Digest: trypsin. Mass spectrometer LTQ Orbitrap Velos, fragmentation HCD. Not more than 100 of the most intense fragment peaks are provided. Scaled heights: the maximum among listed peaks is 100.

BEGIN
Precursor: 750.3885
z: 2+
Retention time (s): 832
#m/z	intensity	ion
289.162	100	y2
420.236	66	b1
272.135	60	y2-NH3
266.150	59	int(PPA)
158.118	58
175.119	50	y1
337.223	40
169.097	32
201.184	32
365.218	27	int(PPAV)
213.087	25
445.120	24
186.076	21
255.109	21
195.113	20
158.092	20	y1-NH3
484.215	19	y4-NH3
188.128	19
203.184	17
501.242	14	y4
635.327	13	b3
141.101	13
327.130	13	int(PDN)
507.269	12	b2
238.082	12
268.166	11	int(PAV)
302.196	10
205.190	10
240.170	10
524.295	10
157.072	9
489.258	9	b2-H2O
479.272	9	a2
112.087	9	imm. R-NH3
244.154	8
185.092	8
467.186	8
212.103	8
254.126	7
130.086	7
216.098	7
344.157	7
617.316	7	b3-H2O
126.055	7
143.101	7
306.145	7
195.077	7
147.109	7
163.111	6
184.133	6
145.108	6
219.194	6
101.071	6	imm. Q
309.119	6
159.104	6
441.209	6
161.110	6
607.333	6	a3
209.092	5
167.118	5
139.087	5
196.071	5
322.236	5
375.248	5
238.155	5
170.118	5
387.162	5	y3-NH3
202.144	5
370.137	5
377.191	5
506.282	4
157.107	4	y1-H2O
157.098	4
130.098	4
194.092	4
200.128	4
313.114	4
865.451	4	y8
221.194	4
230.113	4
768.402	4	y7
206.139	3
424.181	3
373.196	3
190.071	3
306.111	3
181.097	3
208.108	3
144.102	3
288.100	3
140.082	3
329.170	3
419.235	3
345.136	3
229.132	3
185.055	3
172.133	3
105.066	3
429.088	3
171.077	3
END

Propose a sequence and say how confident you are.
[iTRAQ8plex]-DSQPPAVPDNR
Probability correct: 0.99

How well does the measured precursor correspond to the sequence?
The calculated value is m/z 750.3914, and the resulting error is -3.9 ppm.

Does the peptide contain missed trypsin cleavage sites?
None were missed.

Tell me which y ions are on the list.
y1, y2, y4, y7 and y8.